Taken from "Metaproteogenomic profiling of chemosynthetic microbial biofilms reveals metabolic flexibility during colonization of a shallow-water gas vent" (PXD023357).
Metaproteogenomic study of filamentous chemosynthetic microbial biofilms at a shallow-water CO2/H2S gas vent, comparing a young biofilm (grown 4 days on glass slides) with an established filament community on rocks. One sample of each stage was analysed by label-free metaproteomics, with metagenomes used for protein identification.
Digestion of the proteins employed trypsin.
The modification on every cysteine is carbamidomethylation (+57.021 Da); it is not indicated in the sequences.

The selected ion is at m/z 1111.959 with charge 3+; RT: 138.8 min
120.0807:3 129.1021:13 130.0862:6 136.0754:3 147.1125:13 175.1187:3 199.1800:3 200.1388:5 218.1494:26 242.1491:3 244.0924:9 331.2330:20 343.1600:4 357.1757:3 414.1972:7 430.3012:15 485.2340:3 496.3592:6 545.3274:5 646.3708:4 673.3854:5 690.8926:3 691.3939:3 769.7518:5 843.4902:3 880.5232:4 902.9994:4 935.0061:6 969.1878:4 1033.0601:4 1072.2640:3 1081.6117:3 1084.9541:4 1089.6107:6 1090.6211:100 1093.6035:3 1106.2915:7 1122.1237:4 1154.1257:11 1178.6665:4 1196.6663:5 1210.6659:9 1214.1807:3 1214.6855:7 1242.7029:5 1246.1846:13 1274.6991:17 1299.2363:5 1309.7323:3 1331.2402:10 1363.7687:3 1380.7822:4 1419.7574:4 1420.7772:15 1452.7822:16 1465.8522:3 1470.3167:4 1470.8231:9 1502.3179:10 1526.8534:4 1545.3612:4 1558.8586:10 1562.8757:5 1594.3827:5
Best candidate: IILRPASEGTGTIAGGAM(+15.99)RPVLELAGIQDVIAK
Certainty: secure, 99%
Alternative assignments: none
Explained intensity: 80% | Backbone bonds with an ion: 18 of 32 | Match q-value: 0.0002 | Neutral mass: 3332.855 Da | Residues whose order the peaks leave open: I1-R4, P5-E8, G9-T12, G15-R19, P20-V21
Fragment ions: 129.1021 (y1-H2O); 130.0862 (y1-NH3); 147.1125 (y1); 199.1800 (a2); 200.1388 (y2-H2O); 218.1494 (y2); 242.1491 (internal IQ); 244.0924 (internal QD); 331.2330 (y3); 343.1600 (internal QDV); 357.1757 (internal IQD); 414.1972 (internal GIQD); 430.3012 (y4); 496.3592 (b4); 545.3274 (y5); 646.3708 (b13-H2O^2+); 673.3854 (y6); 690.8926 (b14^2+); 691.3939 (b14^2+ 13C); 843.4902 (y8); 880.5232 (b8); 935.0061 (b19^2+); 1033.0601 (b21^2+); 1089.6107 (b22^2+); 1090.6211 (parent-CH4SO^3+); 1154.1257 (b23^2+); 1196.6663 (b12); 1210.6659 (b24^2+); 1246.1846 (b25^2+); 1274.6991 (b26^2+); 1309.7323 (b13); 1331.2402 (b27^2+); 1380.7822 (b14); 1419.7574 (y29^2+); 1420.7772 (b15-NH3); 1452.7822 (b29^2+); 1465.8522 (y14); 1502.3179 (b30^2+); 1558.8586 (b31^2+); 1594.3827 (b32^2+)